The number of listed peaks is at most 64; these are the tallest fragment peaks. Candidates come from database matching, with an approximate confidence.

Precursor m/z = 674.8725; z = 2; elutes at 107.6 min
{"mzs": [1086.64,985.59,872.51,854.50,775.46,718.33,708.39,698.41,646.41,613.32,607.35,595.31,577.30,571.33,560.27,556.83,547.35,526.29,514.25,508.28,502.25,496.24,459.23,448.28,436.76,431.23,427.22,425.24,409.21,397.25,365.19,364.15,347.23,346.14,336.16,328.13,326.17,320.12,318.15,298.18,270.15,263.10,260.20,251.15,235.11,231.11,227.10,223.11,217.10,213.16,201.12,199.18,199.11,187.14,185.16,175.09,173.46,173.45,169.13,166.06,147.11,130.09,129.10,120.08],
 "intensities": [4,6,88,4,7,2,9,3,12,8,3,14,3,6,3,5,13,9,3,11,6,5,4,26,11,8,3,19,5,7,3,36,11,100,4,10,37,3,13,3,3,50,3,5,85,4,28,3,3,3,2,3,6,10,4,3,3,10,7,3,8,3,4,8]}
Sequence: DFTIPEVVTSIK
Probability correct: 0.99
Mods: none | Chemical formula: C62H101N13O20 | Mass error: +1.4 ppm | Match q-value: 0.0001 | Measured neutral mass: 1347.730 Da | Order taken from the database: D1-F2
Fragment ions:
120.08,imm(F)
129.10,y_1-H2O
130.09,y_1-NH3
147.11,y_1
199.11,internal PE-CO
201.12,internal VT
227.10,internal PE
235.11,a_2
260.20,y_2
263.10,b_2
326.17,internal PEV
336.16,a_3
346.14,b_3-H2O
347.23,y_3
364.15,b_3
425.24,internal PEVV
436.76,y_8++
448.28,y_4
459.23,b_4-H2O
526.29,internal PEVVT
547.35,y_5
613.32,internal PEVVTS
646.41,y_6
775.46,y_7
854.50,y_8-H2O
872.51,y_8
985.59,y_9
1086.64,y_10

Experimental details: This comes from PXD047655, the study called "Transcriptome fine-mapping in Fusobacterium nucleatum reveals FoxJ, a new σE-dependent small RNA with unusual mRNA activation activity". Sample from Fusobacterium nucleatum subsp. nucleatum ATCC 23726. Sample conditions: strain: ATCC 23726; material: cells; genome: NZ_CP028109.1. Proteolytic enzyme: trypsin. Fragment spectra were generated by HCD and measured on Orbitrap Fusion.